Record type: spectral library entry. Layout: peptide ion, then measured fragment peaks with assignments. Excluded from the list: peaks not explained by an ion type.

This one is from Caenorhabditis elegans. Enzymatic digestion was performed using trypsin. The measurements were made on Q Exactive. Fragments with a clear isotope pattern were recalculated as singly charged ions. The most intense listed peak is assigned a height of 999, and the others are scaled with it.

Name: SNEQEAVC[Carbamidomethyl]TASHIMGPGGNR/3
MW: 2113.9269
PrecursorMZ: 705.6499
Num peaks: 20
185.055 110 b2-NH3
202.082 596 b2
240.096 174 int. EQ-H2O
258.109 74 int. EQ
313.114 80 b3-H2O
314.097 129 b3-NH3
331.125 362 b3
557.279 305 y6
688.314 668 y7
801.405 286 y8
884.406 81 y17-NH3++
892.909 84 y17++
938.468 122 y9
957.444 76 y18++
1025.496 305 y10
1197.596 88 y12
1357.609 999 y13
1456.665 499 y14
1527.715 534 y15
1656.757 531 y16
Posterior probability: 99%